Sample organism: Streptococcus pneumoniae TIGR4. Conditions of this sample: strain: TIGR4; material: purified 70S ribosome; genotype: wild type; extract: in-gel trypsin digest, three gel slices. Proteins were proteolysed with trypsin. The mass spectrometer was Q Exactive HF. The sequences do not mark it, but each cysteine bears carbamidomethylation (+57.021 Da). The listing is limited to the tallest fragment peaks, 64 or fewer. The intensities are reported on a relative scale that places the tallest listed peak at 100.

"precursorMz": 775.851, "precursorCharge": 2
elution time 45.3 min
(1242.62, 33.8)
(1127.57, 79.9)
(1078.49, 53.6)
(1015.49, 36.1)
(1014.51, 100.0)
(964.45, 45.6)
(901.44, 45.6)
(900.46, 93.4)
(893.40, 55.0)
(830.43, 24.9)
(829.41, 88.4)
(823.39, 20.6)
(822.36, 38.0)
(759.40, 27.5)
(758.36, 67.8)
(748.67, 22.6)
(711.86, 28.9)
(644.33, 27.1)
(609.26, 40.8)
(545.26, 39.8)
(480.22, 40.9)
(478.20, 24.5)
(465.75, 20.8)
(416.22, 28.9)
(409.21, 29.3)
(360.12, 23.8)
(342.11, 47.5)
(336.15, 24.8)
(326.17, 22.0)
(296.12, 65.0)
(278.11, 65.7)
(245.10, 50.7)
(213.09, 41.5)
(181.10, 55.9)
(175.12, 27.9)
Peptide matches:
1. M(+15.99)PDLNAANVESAM(+15.99)R, 0.99
Elemental formula: C61H103N19O24S2; Intensity explained: 54%; Bonds covered: 9 of 13; Species: Streptococcus pneumoniae
Peak identities:
mz,ion
829.41,y8-CH4SO
1127.57,y11-CH4SO
296.12,b3-CH4SO
181.10,b2-CH4SO
893.40,y8
1078.49,y10
245.10,b2
342.11,b3-H2O
964.45,y9
480.22,y4
609.26,y5
545.26,y5-CH4SO
822.36,y7
416.22,y4-CH4SO
175.12,y1
644.33,y6-CH4SO
360.12,b3
326.17,internal-PDL